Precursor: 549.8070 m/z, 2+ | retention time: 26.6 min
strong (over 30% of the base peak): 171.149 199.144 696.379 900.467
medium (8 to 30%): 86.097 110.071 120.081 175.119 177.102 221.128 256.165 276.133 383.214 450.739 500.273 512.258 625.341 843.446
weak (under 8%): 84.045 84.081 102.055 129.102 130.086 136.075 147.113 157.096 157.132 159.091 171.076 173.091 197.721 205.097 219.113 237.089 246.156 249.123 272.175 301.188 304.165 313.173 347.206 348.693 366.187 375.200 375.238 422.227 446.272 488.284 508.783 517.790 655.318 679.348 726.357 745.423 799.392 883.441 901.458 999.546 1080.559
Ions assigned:
175.119: y1
246.156: y2
383.214: y3
512.258: y4
625.341: y5
313.173: y5²⁺
696.379: y6
348.693: y6²⁺
843.446: y7
422.227: y7²⁺
900.467: y8
450.739: y8²⁺
999.546: y9
500.273: y9²⁺
199.144: b2
256.165: b3
366.187: y3-NH3
679.348: y6-NH3
883.441: y8-NH3
171.149: a2
129.102: int. VG-CO
157.096: int. VG
177.102: int. GF-CO
205.097: int. GF
219.113: int. FA
276.133: int. GFA
304.165: int. VGF
375.200: int. VGFA
84.045: imm(E-H2O)
86.097: imm(L/I)
102.055: imm(E)
110.071: imm(H)
120.081: imm(F)
Candidate: VVGFAIEHAR
ID confidence: 99%
Next best: none found
Chemical formula: C50H79N15O13; Explained intensity: 87%; Bonds covered: 9 of 9; Organism: Sordaria macrospora; Residues the ladder does not order: none

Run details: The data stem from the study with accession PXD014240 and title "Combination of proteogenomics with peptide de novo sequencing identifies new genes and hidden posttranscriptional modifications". Organism of origin: Sordaria macrospora. The sample: strain: R19027 (wild type); genotype: wild type; genome: PRJNA391581; material: mycelium; time: 7 days; medium: BMM liquid medium; method: trypsin digestion, pH 8. Proteolysis: trypsin.